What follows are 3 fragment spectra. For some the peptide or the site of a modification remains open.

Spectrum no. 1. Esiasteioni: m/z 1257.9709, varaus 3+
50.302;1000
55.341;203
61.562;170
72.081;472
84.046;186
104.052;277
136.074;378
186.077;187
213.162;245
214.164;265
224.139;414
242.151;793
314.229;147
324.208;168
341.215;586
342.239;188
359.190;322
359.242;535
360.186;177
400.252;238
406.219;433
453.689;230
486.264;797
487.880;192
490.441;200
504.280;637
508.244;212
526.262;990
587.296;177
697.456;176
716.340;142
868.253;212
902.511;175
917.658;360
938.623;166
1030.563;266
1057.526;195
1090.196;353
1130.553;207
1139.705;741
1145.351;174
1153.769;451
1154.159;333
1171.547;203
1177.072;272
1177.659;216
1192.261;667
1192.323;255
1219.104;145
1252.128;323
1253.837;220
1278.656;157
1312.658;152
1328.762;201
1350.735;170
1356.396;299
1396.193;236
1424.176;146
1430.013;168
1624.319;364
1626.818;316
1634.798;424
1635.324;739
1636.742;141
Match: none found

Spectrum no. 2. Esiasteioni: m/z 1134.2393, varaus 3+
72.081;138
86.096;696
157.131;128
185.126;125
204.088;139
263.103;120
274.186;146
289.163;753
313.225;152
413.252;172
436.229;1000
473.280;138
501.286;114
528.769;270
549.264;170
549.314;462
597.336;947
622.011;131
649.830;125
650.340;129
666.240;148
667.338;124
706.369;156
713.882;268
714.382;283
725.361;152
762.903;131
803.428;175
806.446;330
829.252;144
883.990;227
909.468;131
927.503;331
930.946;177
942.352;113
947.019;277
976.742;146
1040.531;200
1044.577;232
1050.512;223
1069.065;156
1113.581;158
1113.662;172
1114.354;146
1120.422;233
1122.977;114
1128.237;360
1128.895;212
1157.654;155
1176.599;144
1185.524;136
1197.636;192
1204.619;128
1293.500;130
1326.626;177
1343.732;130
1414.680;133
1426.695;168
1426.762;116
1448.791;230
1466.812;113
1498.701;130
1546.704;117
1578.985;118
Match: KPPTFGDASVIALELLNSGYEFDEGSIIFNR via the M+1 peak (prob. 70%); else KPPTFGDASVIALELLN(deam)SGYEFDEGSIIFNR (prob. 15%)
Fragment matches, taking the likeliest candidate: 289.163 y2; 436.229 y3; 549.314 y4; 806.446 y7; 1050.512 y9; 1326.626 y11; 1546.704 y13; 930.946 y16(2+); 1113.581 b11; 1426.762 b14; 713.882 b14(2+); 883.990 b17(2+); 927.503 b18(2+); 725.361 b7-H2O; 947.019 b19-H2O(2+); 1128.237 prec-NH3(3+); 185.126 IA internal; 263.103 FD internal; 72.081 V immonium; 86.096 L/I immonium; 714.382 b14(2+)+i

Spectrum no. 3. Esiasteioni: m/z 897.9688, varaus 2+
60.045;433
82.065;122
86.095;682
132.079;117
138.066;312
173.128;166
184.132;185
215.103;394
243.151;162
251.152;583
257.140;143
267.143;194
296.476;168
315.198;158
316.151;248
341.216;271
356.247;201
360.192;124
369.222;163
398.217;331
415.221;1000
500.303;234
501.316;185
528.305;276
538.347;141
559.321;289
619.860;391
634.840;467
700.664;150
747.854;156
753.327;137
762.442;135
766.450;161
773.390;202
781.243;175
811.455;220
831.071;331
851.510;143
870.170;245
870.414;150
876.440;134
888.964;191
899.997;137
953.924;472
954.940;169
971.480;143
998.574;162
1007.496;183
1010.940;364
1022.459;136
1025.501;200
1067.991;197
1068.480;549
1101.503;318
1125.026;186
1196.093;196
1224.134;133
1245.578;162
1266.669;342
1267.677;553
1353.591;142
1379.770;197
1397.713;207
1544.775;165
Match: unidentified

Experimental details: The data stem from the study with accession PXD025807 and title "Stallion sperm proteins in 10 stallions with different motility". The biological material was derived from Equus caballus. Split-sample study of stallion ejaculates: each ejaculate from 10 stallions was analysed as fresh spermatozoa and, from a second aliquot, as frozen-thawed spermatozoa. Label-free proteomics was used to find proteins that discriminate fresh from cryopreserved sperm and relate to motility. The sample: material: spermatozoa; method: reversed-phase UHPLC, positive ESI, Q-TOF, auto MS/MS, label-free. Digestion: trypsin. Fragmented by CID.